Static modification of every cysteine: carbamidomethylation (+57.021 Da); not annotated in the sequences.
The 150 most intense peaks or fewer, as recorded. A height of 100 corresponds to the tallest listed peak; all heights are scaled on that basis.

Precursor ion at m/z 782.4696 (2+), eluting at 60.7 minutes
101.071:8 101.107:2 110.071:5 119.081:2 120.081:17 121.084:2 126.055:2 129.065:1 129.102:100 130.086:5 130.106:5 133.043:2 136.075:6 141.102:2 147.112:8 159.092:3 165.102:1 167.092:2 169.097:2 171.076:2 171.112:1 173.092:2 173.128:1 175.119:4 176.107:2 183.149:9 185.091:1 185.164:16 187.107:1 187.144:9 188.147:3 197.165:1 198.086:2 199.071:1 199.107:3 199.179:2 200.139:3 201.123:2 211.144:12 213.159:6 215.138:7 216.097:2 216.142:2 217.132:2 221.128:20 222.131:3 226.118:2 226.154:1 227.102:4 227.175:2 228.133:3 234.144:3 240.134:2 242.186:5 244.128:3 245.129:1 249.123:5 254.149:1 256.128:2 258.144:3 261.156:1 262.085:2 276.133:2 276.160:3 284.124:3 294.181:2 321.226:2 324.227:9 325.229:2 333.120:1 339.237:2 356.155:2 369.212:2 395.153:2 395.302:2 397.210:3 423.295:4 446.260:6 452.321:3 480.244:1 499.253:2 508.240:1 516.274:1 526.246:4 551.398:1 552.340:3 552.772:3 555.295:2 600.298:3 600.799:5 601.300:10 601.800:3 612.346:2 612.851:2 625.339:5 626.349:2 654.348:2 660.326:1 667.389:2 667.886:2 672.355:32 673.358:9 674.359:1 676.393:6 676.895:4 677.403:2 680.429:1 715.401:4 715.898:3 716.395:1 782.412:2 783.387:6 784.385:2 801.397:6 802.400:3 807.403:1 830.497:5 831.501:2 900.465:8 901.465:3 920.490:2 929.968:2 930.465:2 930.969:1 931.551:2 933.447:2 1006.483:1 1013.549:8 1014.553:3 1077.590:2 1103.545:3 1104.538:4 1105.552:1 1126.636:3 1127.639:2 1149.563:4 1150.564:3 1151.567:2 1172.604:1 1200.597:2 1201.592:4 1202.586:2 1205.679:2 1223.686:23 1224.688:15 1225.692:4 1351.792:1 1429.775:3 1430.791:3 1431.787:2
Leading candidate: VIKPLLVEPEGLEK (99%)
Calculated monoisotopic mass: 1562.9283 Da; Intensity explained: 50%; Bonds covered: 9 of 13
Peaks accounted for:
| m/z | ion |
|---|---|
| 101.107 | imm. K |
| 129.102 | y1-18 |
| 130.086 | y1-17 |
| 130.106 | y1-18 isotope |
| 147.112 | y1 |
| 185.164 | a2 |
| 213.159 | b2 |
| 258.144 | y2-18 |
| 284.124 | int(PEG) |
| 324.227 | b3-17 |
| 325.229 | b3-17 isotope |
| 339.237 | int(IKP) |
| 397.210 | int(PEGL) |
| 423.295 | int(PLLV) |
| 446.260 | y4 |
| 452.321 | int(IKPL) |
| 526.246 | int(PEGLE) |
| 552.340 | int(PLLVE) |
| 612.346 | y11^2+ |
| 612.851 | y11^2+ isotope |
| 654.348 | y6-18 |
| 667.389 | y12-18^2+ |
| 667.886 | y12-18^2+ isotope |
| 672.355 | y6 |
| 673.358 | y6 isotope |
| 674.359 | y6 2nd isotope |
| 676.393 | y12^2+ |
| 676.895 | y12^2+ isotope |
| 677.403 | y12^2+ 2nd isotope |
| 801.397 | y7 |
| 802.400 | y7 isotope |
| 900.465 | y8 |
| 901.465 | y8 isotope |
| 1013.549 | y9 |
| 1014.553 | y9 isotope |
| 1126.636 | y10 |
| 1127.639 | y10 isotope |
| 1205.679 | y11-18 |
| 1223.686 | y11 |
| 1224.688 | y11 isotope |
| 1225.692 | y11 2nd isotope |

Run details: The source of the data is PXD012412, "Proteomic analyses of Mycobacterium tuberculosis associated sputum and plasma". The study covers Mycobacterium tuberculosis and Homo sapiens. Proteins digested by filter-aided sample preparation (FASP) with trypsin; shotgun LC-MS/MS on an Ultimate 3000 nano-LC coupled to a Q Exactive mass spectrometer, data-dependent acquisition. Sample details: extract: FASP tryptic digest. Enzyme used for proteolysis: trypsin. Spectra were acquired by HCD fragmentation; the instrument was Q Exactive.